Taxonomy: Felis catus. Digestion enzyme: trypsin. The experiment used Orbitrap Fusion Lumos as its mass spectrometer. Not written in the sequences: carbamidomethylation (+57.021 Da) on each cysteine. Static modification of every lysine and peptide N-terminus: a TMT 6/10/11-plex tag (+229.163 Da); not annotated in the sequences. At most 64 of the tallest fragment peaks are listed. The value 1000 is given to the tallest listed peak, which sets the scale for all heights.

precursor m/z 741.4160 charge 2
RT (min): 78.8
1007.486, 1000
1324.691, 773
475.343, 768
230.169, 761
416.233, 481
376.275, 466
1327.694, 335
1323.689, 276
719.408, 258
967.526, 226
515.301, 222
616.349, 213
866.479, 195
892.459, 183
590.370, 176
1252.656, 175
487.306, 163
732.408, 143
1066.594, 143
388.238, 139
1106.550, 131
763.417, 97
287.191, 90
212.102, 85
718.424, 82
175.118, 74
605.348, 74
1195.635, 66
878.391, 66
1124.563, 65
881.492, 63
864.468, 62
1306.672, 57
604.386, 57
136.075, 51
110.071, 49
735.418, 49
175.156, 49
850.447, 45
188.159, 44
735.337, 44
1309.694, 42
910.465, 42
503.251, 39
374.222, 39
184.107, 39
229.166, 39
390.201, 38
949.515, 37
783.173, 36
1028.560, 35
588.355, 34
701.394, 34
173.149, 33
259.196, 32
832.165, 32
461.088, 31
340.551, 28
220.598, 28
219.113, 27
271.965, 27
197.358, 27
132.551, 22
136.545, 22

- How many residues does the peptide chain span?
  Number of residues: 9.

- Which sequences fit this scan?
  GEVTFEDVK (prob. 99%)

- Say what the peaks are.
  376.28 y1
475.34 y2
590.37 y3
719.41 y4
866.48 y5
967.53 y6
1066.59 y7
1195.64 y8
287.19 b1
416.23 b2
515.30 b3
616.35 b4
763.42 b5
892.46 b6
1007.49 b7
1106.55 b8
701.39 y4-H2O
949.52 y6-H2O
259.20 a1
388.24 a2
487.31 a3
588.36 a4
735.42 a5
864.47 a6
732.41 parent-H2O++
230.17 intact tag

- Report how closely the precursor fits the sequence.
  The calculated m/z is 741.4162, so the error is -0.3 ppm.

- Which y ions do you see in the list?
  y1, y2, y3, y4, y5, y6, y7 and y8.

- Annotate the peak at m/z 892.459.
  The peak at m/z 892.459 comes from b6, that is, the first 6 residues (GEVTFE), charge 1+.